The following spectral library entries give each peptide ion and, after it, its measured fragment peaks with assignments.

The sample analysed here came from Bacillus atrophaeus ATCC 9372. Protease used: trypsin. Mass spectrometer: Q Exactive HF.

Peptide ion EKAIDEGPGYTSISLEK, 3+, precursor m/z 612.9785
[129.102:75] y1-H2O+
[130.086:14] y1-NH3+
[131.502:8]
[131.910:8]
[136.075:84] Imm-Y
[147.113:16] y1+
[155.081:11] internal GP
[164.539:8]
[173.129:9]
[175.119:51]
[199.180:8]
[235.144:18]
[240.093:7]
[240.134:22] b2-H2O+
[241.093:10]
[245.075:7] internal DE
[258.144:14] b2+
[276.156:12] y2+
[303.466:10]
[311.171:8] b3-H2O+
[355.067:13]
[356.071:21]
[357.066:42]
[476.272:35] y4+
[526.736:8]
[539.283:14] b5-H2O+
[541.216:10]
[547.786:18] y10++
[557.286:8] b5+
[567.302:10] y11-H2O++
[570.596:9]
[570.932:24]
[582.769:31]
[589.353:14] y5+
[591.772:100]
[595.789:13]
[604.783:51]
[607.623:10]
[618.743:9]
[676.389:52] y6+
[686.347:9] b6+
[713.353:9]
[743.354:13] b7+
[777.436:76] y7+
[810.898:9]
[834.419:9]
[851.407:11]
[861.403:12]
[870.433:12]
[879.405:17] b9-H2O+
[897.425:18] b9+
[899.463:11]
[940.493:19] y8+
[976.489:9]
[979.507:12] y9-H2O+
[997.509:47] y9+
[1188.609:26]
P(correct): 0.99

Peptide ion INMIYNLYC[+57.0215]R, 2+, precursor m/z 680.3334
[102.055:6]
[104.053:9] Imm-M
[110.071:19]
[120.081:19]
[129.102:36]
[130.086:8]
[136.075:49] Imm-Y
[138.324:5]
[147.112:22]
[173.128:8]
[175.119:22] y1+
[183.112:8]
[185.165:5]
[187.071:8]
[187.143:8]
[200.139:12] a2+
[211.107:8] b2-NH3+
[215.137:8]
[217.135:8]
[219.112:5]
[228.134:74] b2+
[230.081:8]
[243.134:5]
[246.089:10] internal NM
[249.160:24] internal IY-CO
[266.149:5]
[277.154:7] internal IY
[278.154:8]
[303.466:11]
[332.489:5]
[335.148:8] y2+
[359.175:34] b3+
[360.187:11]
[389.231:5]
[391.198:7] internal IYN
[427.236:8]
[432.246:11]
[498.210:14] y3+
[530.935:6]
[611.301:9] y4+
[635.295:10]
[638.288:5]
[648.279:6]
[651.290:9]
[662.308:8]
[663.346:9]
[664.333:8]
[672.294:7]
[725.340:25] y5+
[726.380:11]
[789.402:8]
[805.416:6]
[882.449:18]
[888.402:100] y6+
[936.471:7]
[1001.485:38] y7+
[1082.570:8]
[1083.555:7]
[1132.526:29] y8+
[1246.590:11]
[1247.559:10]
P(correct): 0.99

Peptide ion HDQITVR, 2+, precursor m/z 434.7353
[67.917:3]
[70.066:4]
[75.398:3]
[84.081:5]
[86.097:24] Imm-L/I
[98.985:34]
[106.086:49]
[107.576:4]
[110.071:100] Imm-H
[138.066:7]
[142.721:4]
[175.118:15] y1+
[181.108:5]
[185.797:4]
[192.389:4]
[199.180:8]
[199.669:4]
[208.952:4]
[210.951:9]
[218.470:4]
[230.883:4]
[253.093:22] b2+
[303.427:5]
[315.204:4]
[322.855:13]
[340.865:9]
[378.733:4]
[386.240:5]
[419.220:5]
[425.732:8] precursor-H2O++
[426.224:5] precursor-NH3++
[488.319:8] y4+
[616.374:17] y5+
[643.378:5]
[731.402:13] y6+
[827.956:4]
P(correct): 0.99

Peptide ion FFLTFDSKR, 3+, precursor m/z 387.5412
[84.081:6] Imm-K-NH3
[85.010:6]
[85.450:5]
[85.614:5]
[86.092:4]
[86.097:40] Imm-L/I
[89.821:4]
[92.017:4]
[98.984:19]
[115.038:5]
[120.081:100] Imm-F
[129.054:7]
[129.102:9]
[133.085:5]
[147.065:8]
[147.113:6]
[158.582:5]
[174.992:15]
[175.118:13] y1+
[176.988:6]
[178.053:9]
[189.993:4]
[211.040:5]
[215.140:4]
[221.126:5]
[233.164:11]
[267.149:12] a2+
[267.858:5]
[274.913:6]
[292.925:6]
[326.670:5] y5++
[355.068:10]
[377.196:9] y6++
[390.244:9] y3+
[499.218:31]
[505.267:11] y4+
[652.337:18] y5+
[749.580:6]
[753.392:25] y6+
P(correct): 0.99